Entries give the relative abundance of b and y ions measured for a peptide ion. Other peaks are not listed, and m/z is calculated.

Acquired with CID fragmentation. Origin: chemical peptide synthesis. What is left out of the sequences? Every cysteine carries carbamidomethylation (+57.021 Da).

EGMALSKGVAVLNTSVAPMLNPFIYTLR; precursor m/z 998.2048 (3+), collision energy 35
389.25; 30 = y3 / 455.26; 20 = y7++ /
502.23; 30 = b5 / 552.31; 90 = y4 /
568.83; 30 = y9++ / 589.27; 10 = b6 /
635.84; 10 = b13++ / 665.40; 30 = y5 /
682.87; 440 = y11++ / 686.37; 70 = b14++ /
717.36; 20 = b7 / 718.39; 260 = y12++ /
729.88; 50 = b15++ / 779.42; 70 = b16++ /
811.44; 10 = y14++ / 812.47; 30 = y6 /
814.94; 320 = b17++ / 861.97; 10 = y15++ /
863.46; 20 = b18++ / 873.45; 70 = b9 /
909.52; 350 = y7 / 918.99; 20 = y16++ /
928.98; 30 = b19++ / 944.49; 60 = b10 /
975.53; 50 = y17++ / 985.53; 60 = b20++ /
1023.56; 310 = y8 / 1025.06; 190 = y18++ /
1042.55; 90 = b21++ / 1043.56; 190 = b11 /
1060.58; 20 = y19++ / 1110.12; 20 = y20++ /
1136.65; 110 = y9 / 1138.63; 50 = y21++ /
1156.64; 80 = b12 / 1164.61; 20 = b23++ /
1221.15; 80 = b24++ / 1246.19; 20 = y23++ /
1267.69; 30 = y10 / 1270.68; 40 = b13 /
1302.68; 50 = b25++ / 1364.74; 999 = y11 /
1371.73; 10 = b14 / 1409.75; 20 = b27++ /
1435.78; 290 = y12 / 1458.76; 10 = b15 /
1534.85; 30 = y13 / 1557.83; 80 = b16 /
1621.88; 10 = y14 / 1628.87; 130 = b17

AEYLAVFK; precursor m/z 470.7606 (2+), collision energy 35
147.11; 58 = y1 / 201.09; 29 = b2 /
294.18; 695 = y2 / 364.15; 29 = b3 /
370.72; 217 = y6++ / 393.25; 680 = y3 /
464.29; 999 = y4 / 577.37; 159 = y5 /
740.43; 101 = y6

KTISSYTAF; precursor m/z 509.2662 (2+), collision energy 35
166.09; 360 = y1 / 230.15; 20 = b2 /
237.12; 120 = y2 / 338.17; 60 = y3 /
343.23; 70 = b3 / 391.21; 20 = b7++ /
426.73; 170 = b8++ / 430.27; 80 = b4 /
501.23; 310 = y4 / 517.30; 50 = b5 /
588.27; 40 = y5 / 675.30; 70 = y6 /
680.36; 120 = b6 / 781.41; 230 = b7 /
788.38; 20 = y7 / 852.45; 999 = b8

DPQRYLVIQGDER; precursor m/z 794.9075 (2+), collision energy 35
304.16; 50 = y2 / 688.87; 20 = y11++ /
737.39; 999 = y12++ / 1170.63; 50 = b10 /
1285.65; 50 = b11

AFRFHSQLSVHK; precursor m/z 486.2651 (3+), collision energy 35
147.11; 59 = y1 / 330.17; 176 = b5++ /
373.69; 235 = b6++ / 399.73; 235 = y7++ /
437.72; 294 = b7++ / 468.26; 235 = y8++ /
470.27; 176 = y4 / 494.26; 176 = b8++ /
537.78; 118 = b9++ / 583.36; 235 = y5 /
587.31; 59 = b10++ / 619.84; 59 = y10++ /
655.84; 999 = b11++ / 659.34; 353 = b5 /
711.41; 118 = y6 / 798.45; 59 = y7 /
1173.62; 118 = b10